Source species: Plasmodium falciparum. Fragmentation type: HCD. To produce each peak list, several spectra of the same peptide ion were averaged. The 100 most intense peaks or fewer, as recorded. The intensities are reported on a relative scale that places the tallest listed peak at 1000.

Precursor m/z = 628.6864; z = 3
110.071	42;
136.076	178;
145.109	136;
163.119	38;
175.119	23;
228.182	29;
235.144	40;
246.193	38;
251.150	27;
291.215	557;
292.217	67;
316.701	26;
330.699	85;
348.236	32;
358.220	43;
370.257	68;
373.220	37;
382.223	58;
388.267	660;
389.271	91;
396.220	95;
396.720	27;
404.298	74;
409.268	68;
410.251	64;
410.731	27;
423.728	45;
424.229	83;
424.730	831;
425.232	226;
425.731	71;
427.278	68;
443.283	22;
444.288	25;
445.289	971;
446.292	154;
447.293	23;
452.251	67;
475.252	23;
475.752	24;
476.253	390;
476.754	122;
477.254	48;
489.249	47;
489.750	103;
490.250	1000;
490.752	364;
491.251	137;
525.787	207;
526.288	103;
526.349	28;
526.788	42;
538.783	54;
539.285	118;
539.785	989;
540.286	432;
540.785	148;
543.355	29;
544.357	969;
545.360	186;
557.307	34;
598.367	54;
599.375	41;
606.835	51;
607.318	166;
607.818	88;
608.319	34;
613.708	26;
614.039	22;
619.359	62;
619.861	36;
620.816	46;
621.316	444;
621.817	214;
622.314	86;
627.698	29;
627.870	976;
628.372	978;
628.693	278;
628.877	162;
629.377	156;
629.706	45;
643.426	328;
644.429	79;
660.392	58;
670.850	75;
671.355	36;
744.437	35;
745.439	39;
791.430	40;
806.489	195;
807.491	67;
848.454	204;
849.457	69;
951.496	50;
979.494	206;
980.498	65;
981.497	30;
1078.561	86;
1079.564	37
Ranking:
1) (itraq4)-EK(itraq4)NMGMVYVVGPK(itraq4): 0.99
Molecular formula: C76[13C]9H142N19[15N]3O21S2
Protein: DNA/RNA-binding protein ALBA4 (ALBA4, A0A5K1K8Y8)
Position in protein: 248-260
Stretches of unproven order: E1-N3
Peak identities:
  490.250 b6++
  539.785 b7++
  445.289 y3
  544.357 y4
  424.730 b5++
  388.267 y2
  291.215 y1
  621.316 b8++
  540.286 b7++ iso1
  490.752 b6++ iso1
  643.426 y5
  628.693 p+++
  425.232 b5++ iso1
  621.817 b8++ iso1
  979.494 b6
  848.454 b5
  806.489 y6
  545.360 y4 iso1
  136.076 immonium Y
  446.292 y3 iso1
  540.785 b7++ iso2
  491.251 b6++ iso2
  145.109 tag ion
  396.220 b4++
  389.271 y2 iso1
  1078.561 b7
  622.314 b8++ iso2
  330.699 b3++
  644.429 y5 iso1
  670.850 b9++
  425.731 b5++ iso2
  849.457 b5 iso1
  427.278 y3-H2O
  370.257 y2-H2O
  292.217 y1 iso1
  807.491 y6 iso1
  980.498 b6 iso1
  660.392 b3
  951.496 a6
  791.430 b4
  1079.564 b7 iso1
  671.355 b9++ iso1
  981.497 b6 iso2
  526.349 y4-H2O
  396.720 b4++ iso1
  447.293 y3 iso2